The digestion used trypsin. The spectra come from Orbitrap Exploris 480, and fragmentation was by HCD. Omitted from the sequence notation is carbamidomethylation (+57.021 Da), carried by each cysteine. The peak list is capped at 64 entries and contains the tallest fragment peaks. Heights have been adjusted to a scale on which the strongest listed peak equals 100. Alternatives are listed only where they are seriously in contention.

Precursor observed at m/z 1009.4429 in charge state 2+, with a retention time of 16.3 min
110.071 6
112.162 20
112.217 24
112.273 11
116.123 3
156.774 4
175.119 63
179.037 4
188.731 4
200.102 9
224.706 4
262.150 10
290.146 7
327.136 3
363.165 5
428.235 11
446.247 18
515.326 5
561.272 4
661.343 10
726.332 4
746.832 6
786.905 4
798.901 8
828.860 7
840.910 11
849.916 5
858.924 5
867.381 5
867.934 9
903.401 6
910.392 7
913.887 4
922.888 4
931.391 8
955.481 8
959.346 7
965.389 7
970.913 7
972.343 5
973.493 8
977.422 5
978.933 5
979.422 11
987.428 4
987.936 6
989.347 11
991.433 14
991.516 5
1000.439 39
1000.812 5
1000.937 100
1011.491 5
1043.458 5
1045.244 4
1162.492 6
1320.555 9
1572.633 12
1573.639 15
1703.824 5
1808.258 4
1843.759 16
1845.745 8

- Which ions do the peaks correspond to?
  175.12 (y1 +R); 290.15 (y2 +D); 446.25 (y3 +R); 561.27 (y4 +D); 746.83 (y13++); 200.10 (b2 +AQ); 363.17 (b3 +Y); 1320.56 (b12); 1572.63 (b14 +HD); 1843.76 (b16 +RD); 428.24 (y3-H2O); 1162.49 (y10-NH3); 1000.44 (prec-H2O++); 1000.94 (prec-NH3++); 327.14 (internal-YY); 110.07 (imm(H)); 1573.64 (b14 13C)

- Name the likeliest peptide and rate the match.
  AQYYGQQHTGGEHDRDR [0.99]